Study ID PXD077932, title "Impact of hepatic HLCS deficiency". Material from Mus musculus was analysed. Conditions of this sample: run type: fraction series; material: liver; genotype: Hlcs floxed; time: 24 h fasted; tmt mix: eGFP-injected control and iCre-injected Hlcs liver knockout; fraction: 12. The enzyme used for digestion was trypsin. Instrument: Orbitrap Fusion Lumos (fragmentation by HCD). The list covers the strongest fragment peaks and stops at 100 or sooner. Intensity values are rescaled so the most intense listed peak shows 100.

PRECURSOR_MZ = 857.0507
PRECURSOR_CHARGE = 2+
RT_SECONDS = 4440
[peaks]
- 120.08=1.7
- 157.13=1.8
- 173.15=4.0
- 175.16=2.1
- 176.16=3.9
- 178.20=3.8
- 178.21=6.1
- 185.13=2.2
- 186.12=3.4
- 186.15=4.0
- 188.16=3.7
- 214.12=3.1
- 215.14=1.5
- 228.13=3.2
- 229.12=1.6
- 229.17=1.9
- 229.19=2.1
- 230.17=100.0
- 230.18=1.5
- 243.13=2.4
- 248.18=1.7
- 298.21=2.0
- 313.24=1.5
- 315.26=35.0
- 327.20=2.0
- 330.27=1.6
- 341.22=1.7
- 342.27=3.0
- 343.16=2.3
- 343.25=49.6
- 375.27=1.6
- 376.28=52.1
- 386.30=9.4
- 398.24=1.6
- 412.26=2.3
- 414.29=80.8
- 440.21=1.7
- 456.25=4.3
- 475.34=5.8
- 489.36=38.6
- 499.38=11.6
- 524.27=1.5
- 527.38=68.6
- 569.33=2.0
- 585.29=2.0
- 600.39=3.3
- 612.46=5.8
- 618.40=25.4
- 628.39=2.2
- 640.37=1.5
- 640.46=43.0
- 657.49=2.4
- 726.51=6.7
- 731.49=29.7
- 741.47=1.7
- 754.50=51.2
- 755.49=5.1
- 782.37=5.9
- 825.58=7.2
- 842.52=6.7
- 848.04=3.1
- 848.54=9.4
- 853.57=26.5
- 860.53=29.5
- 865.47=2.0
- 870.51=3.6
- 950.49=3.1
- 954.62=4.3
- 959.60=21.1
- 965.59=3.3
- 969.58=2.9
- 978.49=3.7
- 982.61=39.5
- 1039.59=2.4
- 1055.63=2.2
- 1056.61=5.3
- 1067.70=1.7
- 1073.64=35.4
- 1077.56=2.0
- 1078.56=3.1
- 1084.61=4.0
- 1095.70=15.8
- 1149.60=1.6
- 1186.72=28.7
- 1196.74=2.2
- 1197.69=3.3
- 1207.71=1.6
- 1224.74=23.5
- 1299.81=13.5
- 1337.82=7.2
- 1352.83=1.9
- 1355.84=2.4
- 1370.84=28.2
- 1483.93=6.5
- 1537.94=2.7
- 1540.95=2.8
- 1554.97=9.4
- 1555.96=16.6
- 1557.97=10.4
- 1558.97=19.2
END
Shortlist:
  [+229.1629]-IALLNVELELK[+229.1629] (confident, 99%)
PTMs: a TMT 6/10/11-plex tag on the N-terminus and a TMT 6/10/11-plex tag on K11 | Formula: C74[13C]8H143N15[15N]2O21 | Precursor mass error: +0.9 ppm | Explained intensity: 84% | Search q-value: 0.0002 | Species: Mus musculus | Observed mass: 1712.087 Da | Order not fixed by the main ion series: none
Labelled peaks: {"internal AL-CO": 157.13, "internal AL": 185.13, "internal NV-CO": 186.12, "internal NV": 214.12, "internal EL-CO": 215.14, "internal LN": 228.13, "internal VE": 229.12, "cleaved tag": 230.17, "internal EL": 243.13, "internal ALL": 298.21, "a(1)": 315.26, "internal LNV": 327.20, "internal LLN": 341.22, "internal NVE": 343.16, "b(1)": 343.25, "y(1)": 376.28, "a(2)": 386.30, "internal ALLN": 412.26, "b(2)": 414.29, "internal LNVE": 456.25, "y(2)": 489.36, "a(3)": 499.38, "b(3)": 527.38, "y(3)-H2O": 600.39, "a(4)": 612.46, "y(3)": 618.40, "b(4)": 640.46, "a(5)": 726.51, "y(4)": 731.49, "b(5)": 754.50, "a(6)": 825.58, "y(5)-H2O": 842.52, "parent-H2O 2+": 848.04, "parent-NH3 2+": 848.54, "b(6)": 853.57, "y(5)": 860.53, "a(7)": 954.62, "y(6)": 959.60, "b(7)-NH3": 965.59, "b(7)": 982.61, "y(7)-H2O": 1055.63, "y(7)-NH3": 1056.61, "a(8)": 1067.70, "y(7)": 1073.64, "b(8)": 1095.70, "y(8)": 1186.72, "a(9)": 1196.74, "b(9)-NH3": 1207.71, "b(9)": 1224.74, "y(9)": 1299.81, "b(10)": 1337.82, "y(10)-H2O": 1352.83, "y(10)": 1370.84}